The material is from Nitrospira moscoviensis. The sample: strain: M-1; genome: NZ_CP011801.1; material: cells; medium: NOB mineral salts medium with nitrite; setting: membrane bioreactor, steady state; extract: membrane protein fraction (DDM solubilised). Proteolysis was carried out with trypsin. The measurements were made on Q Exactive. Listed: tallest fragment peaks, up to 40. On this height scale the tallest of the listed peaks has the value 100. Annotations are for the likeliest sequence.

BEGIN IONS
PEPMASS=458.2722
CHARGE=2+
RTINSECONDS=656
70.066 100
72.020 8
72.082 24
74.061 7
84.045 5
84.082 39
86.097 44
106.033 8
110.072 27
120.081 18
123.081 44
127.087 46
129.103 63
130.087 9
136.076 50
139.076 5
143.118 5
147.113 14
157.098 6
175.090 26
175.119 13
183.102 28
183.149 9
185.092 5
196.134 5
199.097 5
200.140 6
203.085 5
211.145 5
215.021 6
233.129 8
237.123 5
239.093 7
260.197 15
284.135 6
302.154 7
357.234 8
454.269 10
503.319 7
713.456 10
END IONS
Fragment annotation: 70.066 is P immonium | 84.082 is K-NH3 immonium | 86.097 is L/I immonium | 129.103 is y1-H2O | 130.087 is y1-NH3 | 147.113 is y1 | 175.090 is a2 | 203.085 is b2 | 260.197 is y2 | 357.234 is y6²⁺ | 454.269 is int PLKD | 503.319 is y4 | 713.456 is y6
Plausible peptides:
- AMPLKDLK (near certain)
Chemical formula: C41H74N10O11S
Calculated monoisotopic mass: 914.5259 Da
Bonds covered: 4 of 7
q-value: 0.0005
From protein: Putative Acriflavine resistance protein A (NITMOv2_2411, A0A0K2GCZ0)
Location: 154-161
Species: Nitrospira moscoviensis
Order not shown by the fragments: A1-M2, P3-L4, K5-D6